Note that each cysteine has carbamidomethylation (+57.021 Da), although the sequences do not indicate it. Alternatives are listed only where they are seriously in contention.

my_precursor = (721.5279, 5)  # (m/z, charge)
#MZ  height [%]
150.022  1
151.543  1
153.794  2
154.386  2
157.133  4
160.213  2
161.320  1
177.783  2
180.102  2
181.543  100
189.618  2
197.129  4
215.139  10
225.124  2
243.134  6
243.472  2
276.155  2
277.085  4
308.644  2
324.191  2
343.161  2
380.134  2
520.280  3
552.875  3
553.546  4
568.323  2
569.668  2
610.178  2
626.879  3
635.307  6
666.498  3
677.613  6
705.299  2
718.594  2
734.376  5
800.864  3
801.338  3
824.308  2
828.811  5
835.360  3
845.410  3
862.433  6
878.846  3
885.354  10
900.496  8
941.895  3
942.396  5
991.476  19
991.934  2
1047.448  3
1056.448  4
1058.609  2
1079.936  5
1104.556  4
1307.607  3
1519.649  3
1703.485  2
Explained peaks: y2+ = 276.155, y4+ = 520.280, y5+ = 635.307, y6+ = 734.376, y7+ = 862.433, y8+ = 991.476, y9+ = 1104.556, b2+ = 243.134, b16++ = 941.895, y7-NH3+ = 845.410, b2-H2O+ = 225.124, b3-H2O+ = 324.191, a2+ = 215.139, internal-QVD = 343.161, b16++ 13C = 942.396
Matches:
#1 EIVPYNM[Oxidation]AHNAEHEACDLLM[Oxidation]EIEQVDMLEK, probability 0.90
Mods: oxidation on M7 and oxidation on M20; Calculated mass: 3602.6037 Da; Explained intensity: 26%; Bond coverage: 9 of 29; Organism: Homo sapiens; Neutral mass: 3602.603 Da; Order not fixed by the main ion series: E1-I2, V3-C16, D17-E21, M27-L28, E29-K30

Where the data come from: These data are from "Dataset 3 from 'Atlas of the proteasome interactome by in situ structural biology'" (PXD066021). The sample originates from Homo sapiens. Sample details: strain: HCT116; material: cells; genotype: RPN11 biotin-TEV tagged knock-in; treatment: in situ SDA UV crosslinking. Protease: trypsin. Data were collected on Orbitrap Eclipse.